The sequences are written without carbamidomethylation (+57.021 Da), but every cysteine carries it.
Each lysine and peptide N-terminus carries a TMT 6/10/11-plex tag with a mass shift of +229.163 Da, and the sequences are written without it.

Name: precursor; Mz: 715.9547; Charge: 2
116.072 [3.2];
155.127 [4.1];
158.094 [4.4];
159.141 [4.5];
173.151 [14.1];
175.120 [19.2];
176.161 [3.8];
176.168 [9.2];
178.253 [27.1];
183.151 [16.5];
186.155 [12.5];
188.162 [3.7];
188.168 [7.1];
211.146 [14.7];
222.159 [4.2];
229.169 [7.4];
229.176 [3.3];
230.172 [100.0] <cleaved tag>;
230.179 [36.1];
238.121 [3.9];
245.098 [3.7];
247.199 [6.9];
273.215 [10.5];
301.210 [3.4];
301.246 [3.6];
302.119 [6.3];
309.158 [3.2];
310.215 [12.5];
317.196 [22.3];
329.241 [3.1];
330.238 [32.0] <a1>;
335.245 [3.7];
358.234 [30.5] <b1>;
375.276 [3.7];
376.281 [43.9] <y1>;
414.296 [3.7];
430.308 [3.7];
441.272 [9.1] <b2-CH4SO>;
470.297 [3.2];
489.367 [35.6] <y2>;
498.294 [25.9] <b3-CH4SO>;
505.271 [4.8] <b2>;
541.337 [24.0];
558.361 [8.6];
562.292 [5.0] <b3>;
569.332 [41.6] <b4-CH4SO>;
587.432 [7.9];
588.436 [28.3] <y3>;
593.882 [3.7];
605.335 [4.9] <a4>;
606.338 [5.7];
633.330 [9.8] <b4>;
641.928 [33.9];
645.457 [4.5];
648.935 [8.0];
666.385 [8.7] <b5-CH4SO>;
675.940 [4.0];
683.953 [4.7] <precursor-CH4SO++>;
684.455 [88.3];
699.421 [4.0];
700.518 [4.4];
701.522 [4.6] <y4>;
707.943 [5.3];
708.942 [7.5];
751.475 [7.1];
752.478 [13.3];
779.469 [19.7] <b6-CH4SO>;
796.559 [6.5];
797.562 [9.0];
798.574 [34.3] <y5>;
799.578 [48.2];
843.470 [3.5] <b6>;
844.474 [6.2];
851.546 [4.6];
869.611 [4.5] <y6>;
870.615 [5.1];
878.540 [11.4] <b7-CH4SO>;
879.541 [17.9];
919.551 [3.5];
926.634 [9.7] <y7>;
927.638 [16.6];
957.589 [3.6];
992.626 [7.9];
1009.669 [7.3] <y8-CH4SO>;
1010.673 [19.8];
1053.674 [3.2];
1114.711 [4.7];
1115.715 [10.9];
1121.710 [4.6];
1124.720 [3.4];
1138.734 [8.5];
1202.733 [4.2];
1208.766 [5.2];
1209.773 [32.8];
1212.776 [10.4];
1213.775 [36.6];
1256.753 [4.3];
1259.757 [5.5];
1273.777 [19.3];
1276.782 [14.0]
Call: QM(ox)GAPIVLK [firm, 99%]
Modifications: oxidation on M2 | Elemental formula: C59[13C]8H117N13[15N]2O16S | Precursor mass error: +15.1 ppm | Intensity explained: 36% | Bonds covered: 8 of 8 | Protein: Phosphoribosylamine--glycine ligase (purD, B8FP07) | Position in protein: 135-143 | Neutral mass: 1429.895 Da | Stretches of unproven order: none

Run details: Source species: Desulfitobacterium hafniense DCB-2. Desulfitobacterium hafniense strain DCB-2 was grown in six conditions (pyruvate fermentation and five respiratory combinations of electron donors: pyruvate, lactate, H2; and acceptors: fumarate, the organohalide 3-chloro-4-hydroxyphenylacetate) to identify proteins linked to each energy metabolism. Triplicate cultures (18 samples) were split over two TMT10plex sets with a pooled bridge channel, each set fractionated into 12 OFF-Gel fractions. Recorded for this sample: strain: DCB-2; material: cells; extract: OFF-Gel peptide fraction; fraction: 12. Peptides were produced with trypsin as the protease. Note that the data were acquired on Orbitrap Fusion Lumos with HCD fragmentation.